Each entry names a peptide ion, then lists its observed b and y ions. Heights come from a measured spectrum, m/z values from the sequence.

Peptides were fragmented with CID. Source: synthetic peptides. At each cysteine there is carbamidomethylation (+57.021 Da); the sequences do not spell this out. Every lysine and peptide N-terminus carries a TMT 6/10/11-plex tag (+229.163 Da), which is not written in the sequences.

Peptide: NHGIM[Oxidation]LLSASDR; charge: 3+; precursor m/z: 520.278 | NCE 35
175.119:60 [y1]
241.140:70 [b2^2]
269.650:230 [b3^2]
290.146:20 [y2]
326.192:240 [b4^2]
344.213:40 [b1]
377.178:80 [y3]
399.710:810 [b5^2]
448.215:260 [y4]
454.729:80 [y8^2]
456.252:1000 [b6^2]
481.272:300 [b2]
512.794:120 [b7^2]
535.247:760 [y5]
538.294:170 [b3]
539.782:70 [y10^2]
556.310:100 [b8^2]
591.829:20 [b9^2]
608.311:30 [y11^2]
635.345:20 [b10^2]
648.331:390 [y6]
651.378:180 [b4]
692.858:80 [b11^2]
761.415:260 [y7]
798.413:20 [b5]
908.451:140 [y8]
911.497:10 [b6]

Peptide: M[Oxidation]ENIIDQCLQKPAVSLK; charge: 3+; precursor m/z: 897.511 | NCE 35
576.392:111 [y3]
600.908:111 [y7^2]
843.550:778 [y6]
846.459:111 [b5]
865.524:1000 [y11^2]
923.037:111 [y12^2]
924.492:444 [b11^2]
961.486:222 [b6]
979.579:111 [y13^2]
1093.143:222 [y15^2]
1157.664:111 [y16^2]

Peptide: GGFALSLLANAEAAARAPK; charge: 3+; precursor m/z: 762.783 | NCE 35
272.686:26 [y3^2]
287.192:78 [b1]
344.213:130 [b2]
350.737:65 [y4^2]
376.276:351 [y1]
386.256:91 [y5^2]
421.774:65 [y6^2]
457.293:766 [y7^2]
473.328:896 [y2]
491.282:455 [b3]
521.814:52 [y8^2]
544.366:416 [y3]
557.333:91 [y9^2]
562.319:779 [b4]
614.354:273 [y10^2]
649.873:428 [y11^2]
675.403:753 [b5]
700.467:182 [y4]
706.415:299 [y12^2]
771.504:156 [y5]
806.473:792 [y14^2]
842.541:260 [y6]
863.015:364 [y15^2]
871.991:1000 [b16^2]
875.519:688 [b7]
898.533:610 [y16^2]
907.510:364 [b17^2]
913.578:338 [y7]
956.036:91 [b18^2]
972.067:260 [y17^2]
988.603:545 [b8]
1000.578:247 [y18^2]
1042.621:325 [y8]
1059.640:312 [b9]
1113.658:221 [y9]
1173.683:130 [b10]
1227.701:299 [y10]
1244.720:117 [b11]
1298.738:260 [y11]
1373.763:260 [b12]
1411.822:130 [y12]
1444.800:39 [b13]
1515.837:39 [b14]
1524.906:26 [y13]
1586.874:39 [b15]
1611.938:52 [y14]
1814.012:13 [b17]

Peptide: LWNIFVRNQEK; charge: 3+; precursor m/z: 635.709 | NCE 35
343.254:179 [b1]
376.276:250 [y1]
452.264:54 [y5^2]
501.798:71 [y6^2]
505.318:143 [y2]
529.334:107 [b2]
575.333:107 [y7^2]
579.853:196 [b7^2]
643.377:214 [b3]
688.896:250 [y9^2]
700.904:71 [b9^2]
747.420:286 [y4]
756.461:322 [b4]
765.425:232 [b10^2]
781.936:1000 [y10^2]
903.529:214 [b5]
1002.597:107 [b6]
1149.658:18 [y7]

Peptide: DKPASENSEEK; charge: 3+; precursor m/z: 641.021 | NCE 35
188.642:25 [y1^2]
253.163:25 [y2^2]
345.197:568 [b1]
351.731:185 [b2^2]
361.200:49 [y4^2]
376.276:593 [y1]
400.258:49 [b3^2]
418.222:25 [y5^2]
435.776:235 [b4^2]
479.292:198 [b5^2]
482.743:37 [y6^2]
505.318:580 [y2]
526.259:173 [y7^2]
543.813:839 [b6^2]
561.777:457 [y8^2]
600.835:716 [b7^2]
610.304:519 [y9^2]
634.361:654 [y3]
644.351:99 [b8^2]
702.455:111 [b2]
708.872:617 [b9^2]
721.393:420 [y4]
773.393:383 [b10^2]
788.933:1000 [y10^2]
799.508:37 [b3]
835.436:420 [y5]
870.545:74 [b4]
957.577:49 [b5]
964.478:99 [y6]
1051.510:74 [y7]
1086.620:49 [b6]
1122.548:86 [y8]
1200.662:12 [b7]
1219.600:210 [y9]
1287.694:12 [b8]